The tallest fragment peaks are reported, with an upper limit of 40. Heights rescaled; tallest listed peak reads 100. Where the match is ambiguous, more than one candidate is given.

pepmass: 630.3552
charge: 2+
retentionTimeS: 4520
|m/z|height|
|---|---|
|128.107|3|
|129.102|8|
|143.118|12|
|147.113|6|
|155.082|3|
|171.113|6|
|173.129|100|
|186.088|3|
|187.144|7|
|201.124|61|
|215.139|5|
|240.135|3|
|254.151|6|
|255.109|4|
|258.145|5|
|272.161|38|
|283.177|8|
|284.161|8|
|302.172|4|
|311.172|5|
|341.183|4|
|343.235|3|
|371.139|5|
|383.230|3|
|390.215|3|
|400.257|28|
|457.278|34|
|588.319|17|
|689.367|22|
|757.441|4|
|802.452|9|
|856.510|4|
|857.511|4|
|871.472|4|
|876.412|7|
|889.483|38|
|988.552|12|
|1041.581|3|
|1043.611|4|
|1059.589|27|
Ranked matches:
#1 TVAVSLTMGPGVK: almost certain
PTMs: none
Theoretical neutral mass: 1258.6955 Da
Mass error: +0.3 ppm
Cleavages seen: 9 of 12
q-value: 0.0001
Measured neutral mass: 1258.696 Da
Order taken from the database: T1-V2, P10-V12
Annotation:
m/z 147.113: y1
m/z 400.257: y4
m/z 457.278: y5
m/z 588.319: y6
m/z 689.367: y7
m/z 802.452: y8
m/z 889.483: y9
m/z 988.552: y10
m/z 1059.589: y11
m/z 201.124: b2
m/z 272.161: b3
m/z 129.102: y1-18
m/z 383.230: y4-17
m/z 871.472: y9-18
m/z 1041.581: y11-18
m/z 254.151: b3-18
m/z 173.129: a2
m/z 143.118: internal-VA-28
m/z 155.082: internal-GP
m/z 171.113: internal-VA
m/z 187.144: internal-LT-28
m/z 215.139: internal-LT
m/z 240.135: internal-AVS-18
m/z 258.145: internal-AVS
m/z 284.161: internal-SLT-18
m/z 302.172: internal-SLT
m/z 311.172: internal-GPGV

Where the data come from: The sample is from Fusobacterium nucleatum subsp. nucleatum ATCC 23726. Gel band excision with in-gel trypsin digestion, or reduction/alkylation, acetone precipitation, Lys-C/trypsin digestion of total protein; nanoLC-MS/MS on Orbitrap Fusion ETD with EASY-nLC 1000; MaxQuant label-free quantification. The sample: strain: ATCC 23726; material: cells; genome: NZ_CP028109.1. The proteins were cleaved with trypsin. Fragmentation: HCD; instrument: Orbitrap Fusion.